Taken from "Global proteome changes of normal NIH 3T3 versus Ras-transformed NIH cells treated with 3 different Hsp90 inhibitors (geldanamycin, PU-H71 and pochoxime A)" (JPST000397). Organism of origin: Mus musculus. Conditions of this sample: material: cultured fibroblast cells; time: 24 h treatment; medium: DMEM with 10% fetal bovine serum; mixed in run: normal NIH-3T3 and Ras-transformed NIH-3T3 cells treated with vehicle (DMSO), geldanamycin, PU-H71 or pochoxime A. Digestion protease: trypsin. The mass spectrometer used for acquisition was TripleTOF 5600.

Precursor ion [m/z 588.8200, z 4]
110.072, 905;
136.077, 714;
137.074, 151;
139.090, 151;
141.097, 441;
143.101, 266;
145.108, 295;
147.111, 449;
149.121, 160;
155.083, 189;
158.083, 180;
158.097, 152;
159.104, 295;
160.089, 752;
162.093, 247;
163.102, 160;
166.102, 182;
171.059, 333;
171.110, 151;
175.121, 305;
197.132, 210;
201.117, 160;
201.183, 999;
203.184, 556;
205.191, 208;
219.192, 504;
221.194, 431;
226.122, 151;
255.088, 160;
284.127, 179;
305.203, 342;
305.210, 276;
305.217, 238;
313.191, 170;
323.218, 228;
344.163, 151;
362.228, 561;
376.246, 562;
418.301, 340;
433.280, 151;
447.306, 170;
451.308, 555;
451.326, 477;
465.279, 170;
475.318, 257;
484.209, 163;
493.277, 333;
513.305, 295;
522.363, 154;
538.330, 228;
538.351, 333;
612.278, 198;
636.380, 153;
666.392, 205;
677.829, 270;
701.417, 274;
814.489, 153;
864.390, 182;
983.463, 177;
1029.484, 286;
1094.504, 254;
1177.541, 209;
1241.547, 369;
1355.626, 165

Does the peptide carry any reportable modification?
Yes, namely an iTRAQ 8-plex tag on the N-terminus, oxidation on M3, oxidation on M5 and an iTRAQ 8-plex tag on K15.

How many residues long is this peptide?
It has 15 residues.

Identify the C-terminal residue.
Lysine [K].

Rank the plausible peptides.
(itraq8)-AHM(ox)GM(ox)FTELAILYSK(itraq8)
Posterior probability: 0.99

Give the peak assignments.
110.072,H immonium
136.077,Y immonium
305.210,cleaved tag
376.246,b1
451.326,y1
513.305,b2
538.351,y2
612.278,b8-H2O++
677.829,b9++
701.417,y3
814.489,y4
864.390,b5
1094.504,b7-H2O
1241.547,b8

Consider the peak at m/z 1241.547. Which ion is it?
The peak at m/z 1241.547 comes from b8, that is, the first 8 residues (AHMGMFTE), charge 1+.

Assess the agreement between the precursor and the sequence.
Theory gives m/z 588.8192; the error is then +1.3 ppm.

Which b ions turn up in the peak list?
b1, b2, b5, b8 and b9.